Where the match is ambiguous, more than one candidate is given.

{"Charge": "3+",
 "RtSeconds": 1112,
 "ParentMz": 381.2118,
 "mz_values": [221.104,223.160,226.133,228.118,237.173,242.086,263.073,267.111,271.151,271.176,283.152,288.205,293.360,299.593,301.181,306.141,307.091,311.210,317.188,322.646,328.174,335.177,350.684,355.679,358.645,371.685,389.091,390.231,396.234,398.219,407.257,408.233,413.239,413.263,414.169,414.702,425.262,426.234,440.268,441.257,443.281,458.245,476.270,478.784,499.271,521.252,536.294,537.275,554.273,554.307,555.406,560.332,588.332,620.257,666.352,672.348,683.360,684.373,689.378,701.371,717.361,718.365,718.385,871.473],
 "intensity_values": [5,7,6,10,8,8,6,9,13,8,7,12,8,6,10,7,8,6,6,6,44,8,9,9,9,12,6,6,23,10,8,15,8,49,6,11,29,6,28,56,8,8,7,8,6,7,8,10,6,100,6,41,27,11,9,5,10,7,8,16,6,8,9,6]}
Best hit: RNGLFEHIR (prob. 99%)
Modifications: none
Molecular formula: C50H80N18O13
Monoisotopic mass: 1140.6152 Da
Precursor mass error: -1.4 ppm
Intensity explained: 54%
Bonds covered: 6 of 8
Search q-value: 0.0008
Neutral mass: 1140.614 Da
Fragment ions: internal-EH = 267.11, b2 = 271.15, y2-NH3 = 271.18, y2 = 288.21, b3 = 328.17, y3-NH3 = 408.23, a4 = 413.26, y3 = 425.26, b4 = 441.26, y4-H2O = 536.29, y4-NH3 = 537.28, y4 = 554.31, a5 = 560.33, b5 = 588.33, y5-H2O = 683.36, y5 = 701.37, b6 = 717.36, y7 = 871.47

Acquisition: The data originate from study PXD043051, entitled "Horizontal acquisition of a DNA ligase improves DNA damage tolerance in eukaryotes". The sample derives from Adineta vaga. Sample details: material: whole animal soluble protein extract. Digested with trypsin. Mass spectrometer: timsTOF Pro.